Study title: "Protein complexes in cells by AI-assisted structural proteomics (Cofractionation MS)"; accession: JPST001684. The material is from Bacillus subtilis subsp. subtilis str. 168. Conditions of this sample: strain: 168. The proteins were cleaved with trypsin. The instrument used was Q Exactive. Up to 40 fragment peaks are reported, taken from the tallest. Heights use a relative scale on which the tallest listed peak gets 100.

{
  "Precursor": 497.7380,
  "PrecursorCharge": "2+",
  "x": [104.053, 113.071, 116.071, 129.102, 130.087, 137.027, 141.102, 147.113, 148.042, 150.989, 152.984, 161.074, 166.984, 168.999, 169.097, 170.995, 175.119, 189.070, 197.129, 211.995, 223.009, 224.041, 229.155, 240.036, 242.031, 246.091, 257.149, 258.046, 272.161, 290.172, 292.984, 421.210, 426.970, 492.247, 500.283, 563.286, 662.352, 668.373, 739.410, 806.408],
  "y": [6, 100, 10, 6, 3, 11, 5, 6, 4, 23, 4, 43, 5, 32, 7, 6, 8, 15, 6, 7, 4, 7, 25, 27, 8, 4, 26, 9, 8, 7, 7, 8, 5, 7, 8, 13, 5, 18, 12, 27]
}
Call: GMGSVAAME(+14.02)K [90%]
Molecular formula: C40H71N11O14S2
Calculated mass: 993.4623 Da
Error: -0.9 ppm
Explained intensity: 29%
Bonds covered: 8 of 9
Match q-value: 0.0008
From protein: Inosine-5'-monophosphate dehydrogenase (guaB, P21879)
Species: Bacillus subtilis
Measured neutral mass: 993.461 Da
Peak assignments:
mz,ion
104.053,imm(M)
129.102,y1-H2O
130.087,y1-NH3
147.113,y1
161.074,a2
189.070,b2
246.091,b3
272.161,y2-H2O
290.172,y2
421.210,y3
492.247,y4
563.286,y5
662.352,y6
806.408,y8